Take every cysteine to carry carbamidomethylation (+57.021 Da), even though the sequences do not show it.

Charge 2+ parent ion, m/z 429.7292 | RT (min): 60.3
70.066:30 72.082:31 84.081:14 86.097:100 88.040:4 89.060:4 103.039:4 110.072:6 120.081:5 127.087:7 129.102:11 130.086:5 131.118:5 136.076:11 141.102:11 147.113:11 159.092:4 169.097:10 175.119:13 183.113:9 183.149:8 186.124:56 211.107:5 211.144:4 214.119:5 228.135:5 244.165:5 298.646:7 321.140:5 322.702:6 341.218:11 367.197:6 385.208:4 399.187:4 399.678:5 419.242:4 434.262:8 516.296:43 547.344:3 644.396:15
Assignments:
ion	m/z
y1	175.119
y3	419.242
y4	516.296
b2	228.135
b2-NH3	211.107
imm(P)	70.066
imm(L/I)	86.097
imm(D)	88.040
Leading candidate: LNDPMIR
Confidence in the match: probable
Alternatives: none in contention
Modified residues: none; Precursor error: +1.1 ppm; Matched intensity: 40%; Cleavages seen: 4 of 6; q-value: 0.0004; Measured neutral mass: 857.444 Da; Order taken from the database: L1-N2, M5-I6

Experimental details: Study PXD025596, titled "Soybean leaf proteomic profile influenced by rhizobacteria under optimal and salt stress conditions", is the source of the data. The analysed material came from Glycine max. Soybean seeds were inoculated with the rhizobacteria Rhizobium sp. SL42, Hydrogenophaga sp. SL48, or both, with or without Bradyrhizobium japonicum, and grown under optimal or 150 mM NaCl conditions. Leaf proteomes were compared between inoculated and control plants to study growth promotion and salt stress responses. Conditions of this sample: material: leaf; setting: growth chamber, vermiculite; time: 28 days after planting. Cleaved with trypsin. The peptides were measured on Q Exactive HF.